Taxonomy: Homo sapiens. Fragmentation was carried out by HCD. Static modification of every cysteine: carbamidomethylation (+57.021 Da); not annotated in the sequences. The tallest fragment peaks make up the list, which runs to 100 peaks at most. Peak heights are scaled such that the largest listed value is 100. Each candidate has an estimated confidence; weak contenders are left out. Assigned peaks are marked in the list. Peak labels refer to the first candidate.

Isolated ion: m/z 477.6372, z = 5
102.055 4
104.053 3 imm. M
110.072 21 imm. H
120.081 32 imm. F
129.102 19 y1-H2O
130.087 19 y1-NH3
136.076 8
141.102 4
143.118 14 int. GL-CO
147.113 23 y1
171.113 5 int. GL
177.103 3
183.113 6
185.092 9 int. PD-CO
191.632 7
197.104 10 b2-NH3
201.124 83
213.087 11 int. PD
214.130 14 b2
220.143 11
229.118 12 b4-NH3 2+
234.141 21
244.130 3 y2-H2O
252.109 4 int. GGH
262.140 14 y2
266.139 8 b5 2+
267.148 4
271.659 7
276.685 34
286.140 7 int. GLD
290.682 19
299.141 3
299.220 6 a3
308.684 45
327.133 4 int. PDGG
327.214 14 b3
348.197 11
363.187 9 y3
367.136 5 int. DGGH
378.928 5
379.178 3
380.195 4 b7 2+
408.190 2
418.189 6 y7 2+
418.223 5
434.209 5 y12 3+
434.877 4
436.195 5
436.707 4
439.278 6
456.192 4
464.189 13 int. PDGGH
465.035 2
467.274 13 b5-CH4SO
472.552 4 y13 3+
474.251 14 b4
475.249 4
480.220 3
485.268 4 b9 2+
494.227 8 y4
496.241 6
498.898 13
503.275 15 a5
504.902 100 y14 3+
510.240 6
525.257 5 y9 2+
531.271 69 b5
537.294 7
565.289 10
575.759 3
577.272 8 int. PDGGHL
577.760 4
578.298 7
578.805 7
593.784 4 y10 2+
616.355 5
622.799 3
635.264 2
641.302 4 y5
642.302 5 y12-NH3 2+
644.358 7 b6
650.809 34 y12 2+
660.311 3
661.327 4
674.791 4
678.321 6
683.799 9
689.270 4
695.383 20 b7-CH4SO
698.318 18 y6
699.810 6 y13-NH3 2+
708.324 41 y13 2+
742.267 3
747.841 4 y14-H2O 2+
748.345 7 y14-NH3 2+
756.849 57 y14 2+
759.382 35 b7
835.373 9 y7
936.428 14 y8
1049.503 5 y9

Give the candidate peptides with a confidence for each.
GRIM[Oxidation]GLDLPDGGHLTHGFMTDK
Match confidence: 99%